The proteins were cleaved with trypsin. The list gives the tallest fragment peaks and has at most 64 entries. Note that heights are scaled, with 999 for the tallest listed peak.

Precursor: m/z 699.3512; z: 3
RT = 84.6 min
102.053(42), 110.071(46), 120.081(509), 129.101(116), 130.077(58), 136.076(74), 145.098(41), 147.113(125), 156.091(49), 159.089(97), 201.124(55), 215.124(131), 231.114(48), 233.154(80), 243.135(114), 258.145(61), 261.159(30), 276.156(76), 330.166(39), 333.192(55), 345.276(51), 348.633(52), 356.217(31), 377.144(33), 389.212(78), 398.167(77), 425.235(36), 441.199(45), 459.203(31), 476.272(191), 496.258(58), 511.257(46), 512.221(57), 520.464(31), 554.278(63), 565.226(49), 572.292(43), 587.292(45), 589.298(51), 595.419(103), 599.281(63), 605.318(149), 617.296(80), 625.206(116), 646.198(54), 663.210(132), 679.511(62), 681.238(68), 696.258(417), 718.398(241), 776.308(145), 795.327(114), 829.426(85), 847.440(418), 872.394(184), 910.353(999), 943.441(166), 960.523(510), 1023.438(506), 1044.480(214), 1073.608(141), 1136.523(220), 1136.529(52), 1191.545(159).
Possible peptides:
  HN(deam)GEADAVDLLLEIESIEK	90%
Mods: deamidation on N2
Elemental formula: C90H146N22O35
Explained intensity: 58%
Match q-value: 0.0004
Observed mass: 2095.032 Da
Order not shown by the fragments: H1-A7, S16-I17
Fragment annotation:
110.071,Imm-H
129.101,y1-H2O
147.113,y1
201.124,int(SI)
243.135,int(LE)
258.145,y2-H2O
276.156,y2
330.166,int(IES)
348.633,b7 2+
356.217,int(LLE)
398.167,b8 2+
476.272,y4
512.221,b10 2+
605.318,y5
696.258,b7
718.398,y6
795.327,b8
829.426,y7-H2O
847.440,y7
910.353,b9
960.523,y8
1023.438,b10
1073.608,y9
1136.523,b11